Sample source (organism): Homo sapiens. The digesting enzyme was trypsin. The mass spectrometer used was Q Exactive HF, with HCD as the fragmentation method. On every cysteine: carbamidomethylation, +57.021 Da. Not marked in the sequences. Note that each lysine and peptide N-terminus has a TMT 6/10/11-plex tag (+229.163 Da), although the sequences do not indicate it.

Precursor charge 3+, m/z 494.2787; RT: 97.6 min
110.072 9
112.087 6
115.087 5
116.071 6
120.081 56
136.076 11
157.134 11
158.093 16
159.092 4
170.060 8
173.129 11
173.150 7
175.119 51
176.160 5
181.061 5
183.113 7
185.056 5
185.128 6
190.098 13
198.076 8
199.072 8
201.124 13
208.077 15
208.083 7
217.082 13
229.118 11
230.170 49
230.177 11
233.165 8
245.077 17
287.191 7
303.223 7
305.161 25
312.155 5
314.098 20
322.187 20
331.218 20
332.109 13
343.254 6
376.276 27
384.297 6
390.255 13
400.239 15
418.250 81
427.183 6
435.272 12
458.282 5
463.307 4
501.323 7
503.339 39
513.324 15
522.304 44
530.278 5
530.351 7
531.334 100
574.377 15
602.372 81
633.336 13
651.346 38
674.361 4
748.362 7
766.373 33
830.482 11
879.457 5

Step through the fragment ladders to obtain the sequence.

The 3+ precursor ion, m/z 494.2787, has neutral mass 1479.814 Da.

y series, C-terminal end first, starting from the mass of water plus a proton (19.018):
y1 175.119: +156.101 = R
y2 322.187: +147.068 = F
y3 435.272: +113.085 = L/I
y4 522.304: +87.032 = S
y5 651.346: +129.042 = E
y6 766.373: +115.027 = D
y7 879.457: +113.084 = L/I
Difference between MH+ and the last y ion: 601.36 = a stretch of undetermined residues

b series, N-terminal end first, starting from the mass of a proton (1.007):
b1 331.218: +330.211 = T with the terminal +229.16
b2 418.250: +87.032 = S
b3 531.334: +113.084 = L/I
b4 602.372: +71.038 = A
b6 830.482: +228.110 = a gap consistent with D + L/I, or E + V, or M + P

The assignment is TSLALDESLFR, and calculation gives its mass as 1479.814 Da. Caveat: nothing in these steps tells L from I.

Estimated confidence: 99%
Annotated peaks: 175.119: y1; 322.187: y2; 435.272: y3; 522.304: y4; 651.346: y5; 766.373: y6; 879.457: y7; 331.218: b1; 418.250: b2; 531.334: b3; 602.372: b4; 830.482: b6; 158.093: y1-NH3; 305.161: y2-NH3; 633.336: y5-H2O; 748.362: y6-H2O; 400.239: b2-H2O; 513.324: b3-H2O; 303.223: a1; 390.255: a2; 503.339: a3; 574.377: a4; 157.134: internal-LA-CO; 173.129: internal-SL-CO; 183.113: internal-SL-H2O; 185.128: internal-LA; 199.072: internal-ES-H2O; 201.124: internal-SL; 217.082: internal-ES; 229.118: internal-LD; 245.077: internal-DE; 314.098: internal-DES-H2O; 332.109: internal-DES; 112.087: imm(R-NH3); 120.081: imm(F); 230.170: whole tag